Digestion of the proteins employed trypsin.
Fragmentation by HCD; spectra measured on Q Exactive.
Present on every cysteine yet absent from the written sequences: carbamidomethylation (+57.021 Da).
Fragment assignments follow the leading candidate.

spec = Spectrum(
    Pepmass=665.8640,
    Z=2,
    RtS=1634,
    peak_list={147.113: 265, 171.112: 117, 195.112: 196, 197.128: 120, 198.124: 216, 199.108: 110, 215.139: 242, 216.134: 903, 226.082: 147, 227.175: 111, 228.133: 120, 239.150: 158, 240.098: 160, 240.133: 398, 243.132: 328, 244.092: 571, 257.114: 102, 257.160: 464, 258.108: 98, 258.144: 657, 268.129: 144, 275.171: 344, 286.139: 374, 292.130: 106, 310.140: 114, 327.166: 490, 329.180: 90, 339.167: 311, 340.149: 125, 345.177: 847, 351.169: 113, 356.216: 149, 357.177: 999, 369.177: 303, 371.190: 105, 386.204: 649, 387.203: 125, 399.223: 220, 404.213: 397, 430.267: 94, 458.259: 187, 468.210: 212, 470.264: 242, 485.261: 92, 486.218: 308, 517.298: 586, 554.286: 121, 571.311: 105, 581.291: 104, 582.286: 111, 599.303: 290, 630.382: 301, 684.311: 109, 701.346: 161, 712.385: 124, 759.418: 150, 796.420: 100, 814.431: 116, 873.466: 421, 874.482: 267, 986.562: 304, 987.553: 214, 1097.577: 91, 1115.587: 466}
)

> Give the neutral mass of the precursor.
The m/z less the proton mass (1.00728), all multiplied by 2, is 1329.713 Da.

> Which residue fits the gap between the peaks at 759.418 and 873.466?
The peaks are 114.048 apart, matching asparagine (N) with residue mass 114.043.

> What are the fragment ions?
147.113 [y(1) +K], 275.171 [y(2) +Q], 404.213 [y(3) +E], 517.298 [y(4) +L], 630.382 [y(5) +L], 759.418 [y(6) +E], 873.466 [y(7) +N], 1115.587 [y(9) +EI], 216.134 [b(2) +SK], 345.177 [b(3) +E], 458.259 [b(4) +I], 701.346 [b(6) +NE], 814.431 [b(7) +L], 257.160 [y(2)-H2O], 258.144 [y(2)-NH3], 386.204 [y(3)-H2O], 485.261 [y(8)-NH3²⁺], 1097.577 [y(9)-H2O], 198.124 [b(2)-H2O], 199.108 [b(2)-NH3], 327.166 [b(3)-H2O], 796.420 [b(7)-H2O], 430.267 [a(4)], 215.139 [internal-EI-CO], 226.082 [internal-NE-H2O], 227.175 [internal-LL], 228.133 [internal-IN], 240.098 [internal-EQ-H2O], 243.132 [internal-EI], 244.092 [internal-NE], 258.108 [internal-EQ], 339.167 [internal-EIN-H2O], 356.216 [internal-ELL], 357.177 [internal-EIN], 371.190 [internal-LEQ], 470.264 [internal-INEL], 486.218 [internal-EINE]

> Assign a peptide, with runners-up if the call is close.
SKEINELLEQK (confidence 99%)

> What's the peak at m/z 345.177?
At m/z 345.177 the ion is b(3), which denotes the first 3 residues (SKE), charge 1+.

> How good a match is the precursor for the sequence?
The expected m/z is 665.8643, making the error -0.4 ppm.

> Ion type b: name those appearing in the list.
b2, b3, b4, b6 and b7.